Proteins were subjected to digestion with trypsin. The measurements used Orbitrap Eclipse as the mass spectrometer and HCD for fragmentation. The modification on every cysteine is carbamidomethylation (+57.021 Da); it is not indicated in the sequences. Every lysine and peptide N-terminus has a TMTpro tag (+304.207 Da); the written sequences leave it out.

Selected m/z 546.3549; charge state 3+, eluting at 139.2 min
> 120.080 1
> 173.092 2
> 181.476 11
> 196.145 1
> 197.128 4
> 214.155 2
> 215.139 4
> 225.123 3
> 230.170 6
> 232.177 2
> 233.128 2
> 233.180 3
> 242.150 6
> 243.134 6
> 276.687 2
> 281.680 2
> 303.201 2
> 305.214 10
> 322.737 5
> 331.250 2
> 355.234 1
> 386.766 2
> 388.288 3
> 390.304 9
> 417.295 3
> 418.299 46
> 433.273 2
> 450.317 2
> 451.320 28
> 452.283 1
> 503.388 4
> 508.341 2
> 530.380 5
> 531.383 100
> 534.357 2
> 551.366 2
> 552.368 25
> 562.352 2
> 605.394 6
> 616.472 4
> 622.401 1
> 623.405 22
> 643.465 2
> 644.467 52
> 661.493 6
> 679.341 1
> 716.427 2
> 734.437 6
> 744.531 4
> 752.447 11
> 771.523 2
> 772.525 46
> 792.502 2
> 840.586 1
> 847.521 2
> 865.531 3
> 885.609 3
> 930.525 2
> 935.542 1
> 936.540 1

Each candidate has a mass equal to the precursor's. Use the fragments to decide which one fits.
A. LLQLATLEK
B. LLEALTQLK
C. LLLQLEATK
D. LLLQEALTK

LLLQLEATK, option C.

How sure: 99%
Marked peaks:
- y(1), 451.320
- y(2), 552.368
- y(2)^2, 276.687
- y(3), 623.405
- y(4), 752.447
- y(5), 865.531
- y(5)^2, 433.273
- b(1), 418.299
- b(2), 531.383
- b(3), 644.467
- b(4), 772.525
- b(5), 885.609
- y(2)-H2O, 534.357
- y(3)-H2O, 605.394
- y(3)-H2O^2, 303.201
- y(4)-H2O, 734.437
- y(5)-H2O, 847.521
- a(1), 390.304
- a(2), 503.388
- a(3), 616.472
- a(4), 744.531
- int AT, 173.092
- int LQ-CO, 214.155
- int LE-CO, 215.139
- int LE-H2O, 225.123
- int LQ, 242.150
- int LE, 243.134
- int LLQ, 355.234
- cleaved tag, 305.214